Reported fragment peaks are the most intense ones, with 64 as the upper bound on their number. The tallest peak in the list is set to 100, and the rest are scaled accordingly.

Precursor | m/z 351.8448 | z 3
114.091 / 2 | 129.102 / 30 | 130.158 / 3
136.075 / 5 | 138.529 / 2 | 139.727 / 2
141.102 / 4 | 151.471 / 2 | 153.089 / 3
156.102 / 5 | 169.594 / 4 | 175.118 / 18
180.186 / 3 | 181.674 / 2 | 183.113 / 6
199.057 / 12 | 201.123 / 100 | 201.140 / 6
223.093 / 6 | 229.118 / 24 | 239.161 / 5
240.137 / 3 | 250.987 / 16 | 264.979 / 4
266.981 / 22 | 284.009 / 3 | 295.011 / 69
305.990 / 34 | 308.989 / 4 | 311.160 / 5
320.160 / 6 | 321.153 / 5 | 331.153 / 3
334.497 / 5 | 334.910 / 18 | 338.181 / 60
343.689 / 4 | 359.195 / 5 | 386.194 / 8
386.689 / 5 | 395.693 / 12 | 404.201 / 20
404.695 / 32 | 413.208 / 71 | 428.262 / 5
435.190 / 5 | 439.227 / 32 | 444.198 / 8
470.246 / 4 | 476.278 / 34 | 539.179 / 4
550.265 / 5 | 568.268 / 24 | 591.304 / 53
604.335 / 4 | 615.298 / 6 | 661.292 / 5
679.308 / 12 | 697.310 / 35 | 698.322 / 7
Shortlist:
#1 DIKEETYR (almost certain)
Modifications: none
Theoretical neutral mass: 1052.5138 Da
Precursor mass error: -1.2 ppm
Explained intensity: 50%
Cleavages seen: 6 of 7
Observed mass: 1052.513 Da
Order not fixed by the main ion series: D1-I2
Marked peaks:
  136.075 imm Y
  169.594 y2 2+
  175.118 y1
  201.123 a2
  229.118 b2
  321.153 y2-NH3
  338.181 y2
  404.201 y6-H2O 2+
  404.695 y6-NH3 2+
  413.208 y6 2+
  439.227 y3
  550.265 y4-H2O
  568.268 y4
  615.298 b5
  679.308 y5-H2O
  697.310 y5

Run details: The sample comes from Homo sapiens. The peptides result from digestion with trypsin. Peptides were fragmented with HCD.